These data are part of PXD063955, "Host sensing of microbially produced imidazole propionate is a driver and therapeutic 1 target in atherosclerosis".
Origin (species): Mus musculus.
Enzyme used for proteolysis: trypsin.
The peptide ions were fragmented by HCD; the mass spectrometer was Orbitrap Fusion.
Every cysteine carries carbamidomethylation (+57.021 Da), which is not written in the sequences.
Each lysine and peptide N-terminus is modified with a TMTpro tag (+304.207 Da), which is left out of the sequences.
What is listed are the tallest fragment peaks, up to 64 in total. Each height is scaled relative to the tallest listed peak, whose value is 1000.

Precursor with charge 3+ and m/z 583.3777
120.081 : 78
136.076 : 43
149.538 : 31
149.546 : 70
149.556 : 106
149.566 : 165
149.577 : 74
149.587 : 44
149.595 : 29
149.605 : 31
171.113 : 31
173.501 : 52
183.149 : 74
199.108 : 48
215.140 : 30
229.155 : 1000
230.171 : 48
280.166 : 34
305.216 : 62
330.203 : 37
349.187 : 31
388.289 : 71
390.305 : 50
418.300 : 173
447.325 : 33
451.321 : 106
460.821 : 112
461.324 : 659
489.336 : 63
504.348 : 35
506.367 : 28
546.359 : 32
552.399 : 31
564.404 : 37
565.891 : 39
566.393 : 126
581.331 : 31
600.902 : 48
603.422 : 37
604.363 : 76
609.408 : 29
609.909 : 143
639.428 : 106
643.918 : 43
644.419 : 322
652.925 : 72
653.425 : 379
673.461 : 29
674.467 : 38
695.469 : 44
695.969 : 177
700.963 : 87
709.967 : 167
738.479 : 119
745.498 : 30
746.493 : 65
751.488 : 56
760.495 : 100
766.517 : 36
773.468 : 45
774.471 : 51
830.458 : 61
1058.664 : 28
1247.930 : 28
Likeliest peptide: LAKPLSSLTPL
Match probability: 60%
Next best: IAKPLSSLTPL (35%)
Observed mass: 1747.111 Da
Ion assignments (top candidate): {"229.155": "y2", "330.203": "y3", "418.300": "b1", "489.336": "b2", "461.324": "b3²⁺", "566.393": "b5²⁺", "609.909": "b6²⁺", "653.425": "b7²⁺", "709.967": "b8²⁺", "760.495": "b9²⁺", "600.902": "b6-H2O²⁺", "644.419": "b7-H2O²⁺", "700.963": "b8-H2O²⁺", "751.488": "b9-H2O²⁺", "390.305": "a1", "171.113": "int TP-CO", "199.108": "int TP", "215.140": "int LT", "504.348": "int AK", "305.216": "whole tag"}